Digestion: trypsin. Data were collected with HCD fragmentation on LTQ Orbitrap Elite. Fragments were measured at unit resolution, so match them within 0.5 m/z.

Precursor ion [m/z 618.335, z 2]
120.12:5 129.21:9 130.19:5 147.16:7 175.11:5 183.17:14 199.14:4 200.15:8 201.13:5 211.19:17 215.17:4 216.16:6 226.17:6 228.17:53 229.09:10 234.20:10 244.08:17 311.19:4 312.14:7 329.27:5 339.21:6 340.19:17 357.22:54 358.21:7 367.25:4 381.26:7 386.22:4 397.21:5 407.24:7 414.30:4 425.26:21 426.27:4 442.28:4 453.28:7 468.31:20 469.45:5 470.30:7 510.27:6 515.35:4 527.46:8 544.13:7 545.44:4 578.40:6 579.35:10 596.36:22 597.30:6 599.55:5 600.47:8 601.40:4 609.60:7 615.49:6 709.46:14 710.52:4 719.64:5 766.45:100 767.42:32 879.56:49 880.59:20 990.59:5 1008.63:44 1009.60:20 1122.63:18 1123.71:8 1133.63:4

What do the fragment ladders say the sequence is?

For precursor m/z 618.335 and charge 2+: neutral mass 1234.655 Da.

From a start of water plus a proton (19.018), the y ions read from the C-terminal end:
y1 147.16: +128.14 = K/Q
y2 234.20: +87.04 = S
y3 381.26: +147.06 = F
y4 468.31: +87.05 = S
y5 596.36: +128.05 = K/Q
y6 709.46: +113.10 = L/I
y7 766.45: +56.99 = G
y8 879.56: +113.11 = L/I
y9 1008.63: +129.07 = E
y10 1122.63: +114.00 = N
The last y ion falls 113.03 short of MH+, which corresponds to L/I

With a proton (1.007) as the starting point, the b ladder from the N-terminus reads:
b2 228.17: +227.16 = a gap that fits A + R, or K/Q + V, or L/I + N (order open)
b3 357.22: +129.05 = E
b4 470.30: +113.08 = L/I
b5 527.46: +57.16 = G

Sequence matched: LNELGIQSFSK (theoretical mass 1234.656 Da). The masses do not tell L from I or K from Q, so that choice is not read from the ladders.

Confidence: 0.99
Explained peaks: 766.45 y7+, 357.22 b3+, 228.17 b2+, 879.56 y8+, 1008.63 y9+, 767.42 y7+ isotope, 596.36 y5+, 468.31 y4+, 880.59 y8+ isotope, 1009.60 y9+ isotope, 1122.63 y10+, 211.19 b2-NH3+, 340.19 b3-NH3+, 709.46 y6+, 579.35 y5-NH3+, 234.20 y2+, 129.21 y1-H2O+, 527.46 b5+, 200.15 a2+, 1123.71 y10+ isotope, 358.21 b3+ isotope, 147.16 y1+, 381.26 y3+, 453.28 b4-NH3+, 470.30 b4+, 216.16 y2-H2O+, 510.27 b5-NH3+, 578.40 y5-H2O+, 597.30 y5+ isotope, 339.21 b3-H2O+, 469.45 y4+ isotope, 990.59 y9-H2O+, 120.12 F immonium, 329.27 a3+, 710.52 y6+ isotope, 442.28 a4+